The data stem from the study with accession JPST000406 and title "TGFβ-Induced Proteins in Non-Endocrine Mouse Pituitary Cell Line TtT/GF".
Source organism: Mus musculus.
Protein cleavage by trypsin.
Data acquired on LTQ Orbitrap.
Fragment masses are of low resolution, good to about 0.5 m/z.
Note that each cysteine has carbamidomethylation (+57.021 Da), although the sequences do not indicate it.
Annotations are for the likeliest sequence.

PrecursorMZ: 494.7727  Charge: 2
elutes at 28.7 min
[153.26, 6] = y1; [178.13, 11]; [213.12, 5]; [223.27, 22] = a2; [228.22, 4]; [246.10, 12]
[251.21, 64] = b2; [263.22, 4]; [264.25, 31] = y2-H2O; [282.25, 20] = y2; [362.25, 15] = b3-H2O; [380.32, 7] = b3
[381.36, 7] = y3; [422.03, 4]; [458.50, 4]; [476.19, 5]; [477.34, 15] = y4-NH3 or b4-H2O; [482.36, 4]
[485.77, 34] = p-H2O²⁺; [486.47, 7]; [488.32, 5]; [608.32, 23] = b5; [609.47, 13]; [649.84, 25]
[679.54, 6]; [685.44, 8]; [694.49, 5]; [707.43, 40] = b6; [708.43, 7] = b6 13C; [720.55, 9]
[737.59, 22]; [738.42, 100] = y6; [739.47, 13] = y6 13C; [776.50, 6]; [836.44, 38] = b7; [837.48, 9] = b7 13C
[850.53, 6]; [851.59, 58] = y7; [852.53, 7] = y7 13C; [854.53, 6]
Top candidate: HLEDIVEK[+6.0201] (99%)
Modified residues: a heavy SILAC label on K8
Theoretical neutral mass: 987.5332 Da
Precursor mass error: -2.4 ppm
Cleavages seen: 6 of 7
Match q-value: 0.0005
Protein match: Ribosome-binding protein 1 (Rrbp1, Q99PL5)
Location: 1375-1382
Species: Mus musculus
Measured neutral mass: 987.531 Da